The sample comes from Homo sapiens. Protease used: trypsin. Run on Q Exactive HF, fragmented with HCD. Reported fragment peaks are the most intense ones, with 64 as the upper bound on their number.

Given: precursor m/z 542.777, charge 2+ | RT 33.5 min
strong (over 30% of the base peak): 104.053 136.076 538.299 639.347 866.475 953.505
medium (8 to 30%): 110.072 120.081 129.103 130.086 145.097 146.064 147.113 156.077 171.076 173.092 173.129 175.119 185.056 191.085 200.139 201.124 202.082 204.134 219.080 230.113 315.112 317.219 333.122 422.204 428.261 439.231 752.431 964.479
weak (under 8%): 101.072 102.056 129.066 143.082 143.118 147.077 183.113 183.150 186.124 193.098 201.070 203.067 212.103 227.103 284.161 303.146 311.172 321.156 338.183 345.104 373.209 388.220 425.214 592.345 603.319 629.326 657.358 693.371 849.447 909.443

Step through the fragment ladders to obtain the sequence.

The 2+ precursor ion, m/z 542.777, has neutral mass 1083.539 Da.

Starting from water plus a proton (19.018), the y series reads from the C-terminus:
y1 175.119: +156.101 = R
y2 338.183: +163.064 = Y
y3 439.231: +101.048 = T
y4 538.299: +99.068 = V
y5 639.347: +101.048 = T
y6 752.431: +113.084 = L/I
y7 866.475: +114.044 = N
y8 953.505: +87.030 = S
What is left from the last y ion to MH+: 131.04 = M

b ladder (N-terminus first), start = proton (1.007):
b2 219.080: +218.073 = a gap that fits A + M(+15.99), or M + S (order open)
b3 333.122: +114.042 = N

The peptide comes out as MSNITVTYR, calculated mass 1083.538 Da. Note that the steps do not separate L from I.

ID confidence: very strong
Fragment ions: 175.119 -> y1 +R, 338.183 -> y2 +Y, 439.231 -> y3 +T, 538.299 -> y4 +V, 639.347 -> y5 +T, 752.431 -> y6 +I, 866.475 -> y7 +N, 953.505 -> y8 +S, 219.080 -> b2 +MS, 333.122 -> b3 +N, 321.156 -> y2-17, 422.204 -> y3-17, 311.172 -> y5-18^2, 849.447 -> y7-17, 201.070 -> b2-18, 315.112 -> b3-18, 191.085 -> a2, 173.129 -> int TV-28, 183.113 -> int TV-18, 201.124 -> int TV, 202.082 -> int SN, 104.053 -> M immonium, 136.076 -> Y immonium